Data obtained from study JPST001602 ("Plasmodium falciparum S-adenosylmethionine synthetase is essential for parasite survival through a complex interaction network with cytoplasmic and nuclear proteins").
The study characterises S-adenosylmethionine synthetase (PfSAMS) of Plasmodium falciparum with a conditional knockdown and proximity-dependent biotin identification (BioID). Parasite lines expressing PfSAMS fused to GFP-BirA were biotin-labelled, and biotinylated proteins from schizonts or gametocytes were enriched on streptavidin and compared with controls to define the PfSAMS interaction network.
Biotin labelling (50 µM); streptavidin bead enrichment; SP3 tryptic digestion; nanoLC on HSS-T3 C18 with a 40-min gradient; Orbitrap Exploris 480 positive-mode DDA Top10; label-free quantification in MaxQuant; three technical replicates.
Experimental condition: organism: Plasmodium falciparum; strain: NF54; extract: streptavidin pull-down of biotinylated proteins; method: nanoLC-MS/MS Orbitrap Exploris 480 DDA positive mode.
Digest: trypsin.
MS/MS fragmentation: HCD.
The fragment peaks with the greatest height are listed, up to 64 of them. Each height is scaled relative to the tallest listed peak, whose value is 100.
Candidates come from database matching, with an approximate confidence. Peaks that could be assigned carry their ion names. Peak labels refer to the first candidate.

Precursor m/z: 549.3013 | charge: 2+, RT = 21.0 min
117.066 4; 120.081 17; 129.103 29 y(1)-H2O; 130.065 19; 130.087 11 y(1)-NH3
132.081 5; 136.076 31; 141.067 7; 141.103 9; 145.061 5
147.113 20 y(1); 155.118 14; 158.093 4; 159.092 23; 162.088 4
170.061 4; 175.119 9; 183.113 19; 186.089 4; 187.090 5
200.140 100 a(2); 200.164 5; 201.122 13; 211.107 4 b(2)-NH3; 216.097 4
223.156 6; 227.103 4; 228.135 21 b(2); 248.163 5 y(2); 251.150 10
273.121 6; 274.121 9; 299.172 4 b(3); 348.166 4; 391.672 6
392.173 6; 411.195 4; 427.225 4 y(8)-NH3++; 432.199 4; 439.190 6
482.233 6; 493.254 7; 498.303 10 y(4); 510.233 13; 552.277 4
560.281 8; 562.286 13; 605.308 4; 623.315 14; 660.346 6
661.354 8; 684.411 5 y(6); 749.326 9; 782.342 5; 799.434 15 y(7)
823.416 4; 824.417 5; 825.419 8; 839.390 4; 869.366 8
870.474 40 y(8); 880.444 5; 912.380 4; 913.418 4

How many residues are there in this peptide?
10 amino acid residues.

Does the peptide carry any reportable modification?
No reportable modification.

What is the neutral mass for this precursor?
Subtract 1.00728 from the m/z and multiply the result by 2: 1096.588 Da.

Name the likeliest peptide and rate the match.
{"NIADSVHITK": "99%"}